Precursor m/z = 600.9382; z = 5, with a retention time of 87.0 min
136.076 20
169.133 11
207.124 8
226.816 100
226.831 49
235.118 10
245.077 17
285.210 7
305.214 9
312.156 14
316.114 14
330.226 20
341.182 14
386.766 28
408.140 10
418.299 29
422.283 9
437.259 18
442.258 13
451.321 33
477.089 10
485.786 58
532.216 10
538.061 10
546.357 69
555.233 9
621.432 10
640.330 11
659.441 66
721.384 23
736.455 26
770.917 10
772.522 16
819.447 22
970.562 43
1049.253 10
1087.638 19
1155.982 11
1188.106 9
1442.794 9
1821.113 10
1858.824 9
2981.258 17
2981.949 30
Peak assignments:
| m/z | ion |
|---|---|
| 136.08 | imm Y |
| 207.12 | int(PH-CO) |
| 235.12 | int(PH) |
| 245.08 | int(DE) |
| 305.21 | intact tag |
| 312.16 | int(PVD) |
| 316.11 | int(ADE) |
| 408.14 | int(DEY) |
| 418.30 | b(1) |
| 437.26 | y(5)++ |
| 451.32 | y(1) |
| 485.79 | y(6)++ |
| 546.36 | b(2) |
| 621.43 | y(3) |
| 659.44 | b(3) |
| 721.38 | y(11)++ |
| 736.46 | y(4) |
| 770.92 | y(12)++ |
| 772.52 | b(4) |
| 819.45 | y(13)++ |
| 970.56 | y(6) |
| 1087.64 | b(7) |
What it could be:
  [TMTpro]-LQILADEYLPVDEGGIPHDGLK[TMTpro] [confident]
Theoretical neutral mass: 2999.6465 Da | Precursor error: +2.7 ppm | Matched intensity: 57% | Bonds covered: 13 of 21 | Precursor neutral mass: 2999.655 Da | Order not shown by the fragments: A5-E7, Y8-L9, D12-I16, G20-L21

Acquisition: Enzyme: trypsin. Spectra from Orbitrap Fusion Lumos.